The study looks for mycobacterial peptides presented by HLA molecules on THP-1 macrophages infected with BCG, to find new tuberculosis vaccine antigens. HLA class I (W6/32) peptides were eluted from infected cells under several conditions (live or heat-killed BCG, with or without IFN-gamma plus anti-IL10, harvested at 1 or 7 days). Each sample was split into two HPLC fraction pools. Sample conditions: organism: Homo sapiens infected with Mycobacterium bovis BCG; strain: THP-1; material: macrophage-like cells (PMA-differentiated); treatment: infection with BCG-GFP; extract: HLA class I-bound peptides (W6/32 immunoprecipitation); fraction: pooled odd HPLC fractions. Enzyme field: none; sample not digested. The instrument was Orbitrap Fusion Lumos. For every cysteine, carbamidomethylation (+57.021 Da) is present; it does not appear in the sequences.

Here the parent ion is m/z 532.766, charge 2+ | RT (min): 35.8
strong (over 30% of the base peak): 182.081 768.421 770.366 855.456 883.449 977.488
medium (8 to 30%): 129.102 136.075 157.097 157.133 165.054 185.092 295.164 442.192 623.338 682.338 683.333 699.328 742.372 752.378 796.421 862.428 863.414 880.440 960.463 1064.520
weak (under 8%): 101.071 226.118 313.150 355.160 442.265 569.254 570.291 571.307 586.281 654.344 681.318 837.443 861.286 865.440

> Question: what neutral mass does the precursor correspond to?
The calculation (m/z − 1.00728) × 2 returns 1063.517 Da.

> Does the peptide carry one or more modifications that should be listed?
No modifications to list.

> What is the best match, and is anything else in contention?
SPQEKEALY, 0.99

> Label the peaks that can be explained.
ion	m/z
imm(Q)	101.071
imm(Y)	136.075
a2	157.097
y1	182.081
b2	185.092
internal PQ	226.118
y2	295.164
b3	313.150
internal PQE	355.160
b4	442.192
internal KEAL	442.265
b5	570.291
y5	623.338
b6-H2O	681.318
internal PQEKEA	683.333
b6	699.328
a7	742.372
y6	752.378
b7	770.366
a8	855.456
y7-H2O	862.428
y7-NH3	863.414
b8-H2O	865.440
y7	880.440
b8	883.449
y8-NH3	960.463
y8	977.488
precursor	1064.520

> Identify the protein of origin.
ADP-ribosylation factor-binding protein GGA2 (GGA2, Q9UJY4, Homo sapiens), residues 73 to 81.

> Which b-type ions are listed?
b2, b3, b4, b5, b6, b7 and b8.